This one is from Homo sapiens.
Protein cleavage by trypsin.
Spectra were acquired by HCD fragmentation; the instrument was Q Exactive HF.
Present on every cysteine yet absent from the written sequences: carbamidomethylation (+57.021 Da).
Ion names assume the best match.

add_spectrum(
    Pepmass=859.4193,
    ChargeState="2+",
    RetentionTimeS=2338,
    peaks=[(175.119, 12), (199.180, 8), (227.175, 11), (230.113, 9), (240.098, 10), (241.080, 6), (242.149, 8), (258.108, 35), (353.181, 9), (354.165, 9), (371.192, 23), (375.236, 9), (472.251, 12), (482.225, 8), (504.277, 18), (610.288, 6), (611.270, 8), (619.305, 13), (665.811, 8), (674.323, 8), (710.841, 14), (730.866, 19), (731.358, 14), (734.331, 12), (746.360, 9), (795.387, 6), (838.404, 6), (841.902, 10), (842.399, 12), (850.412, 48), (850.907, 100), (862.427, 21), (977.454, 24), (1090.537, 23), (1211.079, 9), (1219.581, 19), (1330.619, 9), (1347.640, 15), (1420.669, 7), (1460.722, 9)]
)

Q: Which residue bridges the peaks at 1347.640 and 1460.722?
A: gap=113.082; residue=leucine or isoleucine (L/I); residue mass=113.084

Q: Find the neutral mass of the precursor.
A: Take the m/z, subtract 1.00728, multiply what remains by 2, and you get 1716.824 Da.

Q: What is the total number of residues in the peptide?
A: 14 amino acid residues.

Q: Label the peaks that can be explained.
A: y1 +R at 175.119, y3 +SL at 375.236, y4 +E at 504.277, y5 +D at 619.305, y6 +D at 734.331, y7 +K at 862.427, y8 +D at 977.454, y9 +L at 1090.537, y10 +E at 1219.581, y10++ at 610.288, y11 +Q at 1347.640, y11++ at 674.323, y12 +I at 1460.722, y12++ at 730.866, y13++ +E at 795.387, b2 +QE at 258.108, b3 +I at 371.192, y11-NH3 at 1330.619, y11-NH3++ at 665.811, b2-H2O at 240.098, b2-NH3 at 241.080, b3-H2O at 353.181, b3-NH3 at 354.165, b4-NH3 at 482.225, b5-NH3 at 611.270, a2 at 230.113, precursor-H2O++ at 850.412, precursor-NH3++ at 850.907, internal-IQ at 242.149

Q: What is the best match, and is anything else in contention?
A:
1. QEIQELDKDDESLR, firm

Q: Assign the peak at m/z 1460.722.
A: Ion y12 is the peak at m/z 1460.722: the last 12 residues (IQELDKDDESLR), charge 1+.

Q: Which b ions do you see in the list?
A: b2 and b3.

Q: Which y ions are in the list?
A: y1, y3, y4, y5, y6, y7, y8, y9, y10, y11, y12 and y13.